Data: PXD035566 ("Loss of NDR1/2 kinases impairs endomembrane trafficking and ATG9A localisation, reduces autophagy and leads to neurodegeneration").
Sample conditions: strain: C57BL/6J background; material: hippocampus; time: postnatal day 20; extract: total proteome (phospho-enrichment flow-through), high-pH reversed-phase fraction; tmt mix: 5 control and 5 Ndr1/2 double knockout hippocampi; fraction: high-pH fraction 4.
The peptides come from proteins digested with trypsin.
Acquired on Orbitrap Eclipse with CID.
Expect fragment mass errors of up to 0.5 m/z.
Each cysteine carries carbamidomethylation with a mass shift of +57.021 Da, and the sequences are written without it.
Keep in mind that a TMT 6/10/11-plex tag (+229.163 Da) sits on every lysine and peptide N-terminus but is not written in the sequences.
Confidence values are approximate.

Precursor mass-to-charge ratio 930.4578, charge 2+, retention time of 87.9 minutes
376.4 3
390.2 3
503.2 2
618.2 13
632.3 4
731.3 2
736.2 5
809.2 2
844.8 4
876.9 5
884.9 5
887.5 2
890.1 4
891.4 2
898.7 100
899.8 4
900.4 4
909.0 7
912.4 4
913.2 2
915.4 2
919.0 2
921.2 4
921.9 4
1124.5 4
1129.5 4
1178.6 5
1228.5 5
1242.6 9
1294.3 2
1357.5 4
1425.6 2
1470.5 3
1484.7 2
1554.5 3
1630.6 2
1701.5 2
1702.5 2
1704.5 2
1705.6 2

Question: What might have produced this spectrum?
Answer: CLDPM(+15.99)VYMNDK (0.98)

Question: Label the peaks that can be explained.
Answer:
| m/z | ion |
|---|---|
| 376.4 | y(1)+ |
| 390.2 | b(1)+ |
| 503.2 | b(2)+ |
| 618.2 | b(3)+ |
| 736.2 | y(4)+ |
| 1124.5 | b(7)+ |
| 1242.6 | y(8)+ |
| 1357.5 | y(9)+ |
| 1484.7 | b(10)+ |

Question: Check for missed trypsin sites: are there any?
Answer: Zero.

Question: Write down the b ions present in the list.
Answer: b1, b2, b3, b7 and b10.